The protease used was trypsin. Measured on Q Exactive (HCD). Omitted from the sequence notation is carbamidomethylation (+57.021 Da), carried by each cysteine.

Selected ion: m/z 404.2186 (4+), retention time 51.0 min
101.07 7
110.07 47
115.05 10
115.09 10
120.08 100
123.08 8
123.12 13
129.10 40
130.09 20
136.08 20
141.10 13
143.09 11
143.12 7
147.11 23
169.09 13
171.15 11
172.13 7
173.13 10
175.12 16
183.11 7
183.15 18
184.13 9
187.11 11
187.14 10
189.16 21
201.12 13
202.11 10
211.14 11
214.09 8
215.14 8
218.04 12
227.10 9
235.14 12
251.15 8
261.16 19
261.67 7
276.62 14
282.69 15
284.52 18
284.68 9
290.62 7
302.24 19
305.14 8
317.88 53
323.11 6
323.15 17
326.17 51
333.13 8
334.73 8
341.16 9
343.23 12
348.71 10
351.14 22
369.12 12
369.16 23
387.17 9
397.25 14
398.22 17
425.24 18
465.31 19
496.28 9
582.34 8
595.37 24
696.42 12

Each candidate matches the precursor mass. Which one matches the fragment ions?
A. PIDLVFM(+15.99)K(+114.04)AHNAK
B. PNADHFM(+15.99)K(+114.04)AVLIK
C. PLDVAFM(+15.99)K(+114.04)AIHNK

C, that is, PLDVAFM(+15.99)K(+114.04)AIHNK. In terms of matched b and y ions, the counts are 3 for A, 2 for B and 8 for C.

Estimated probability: 99%
Ions assigned: 110.07: immonium H | 120.08: immonium F | 129.10: y(1)-H2O | 130.09: y(1)-NH3 | 147.11: y(1) | 183.15: a(2) | 211.14: b(2) | 261.16: y(2) | 326.17: b(3) | 397.25: a(4) | 398.22: y(3) | 425.24: b(4) | 496.28: b(5) | 582.34: y(5)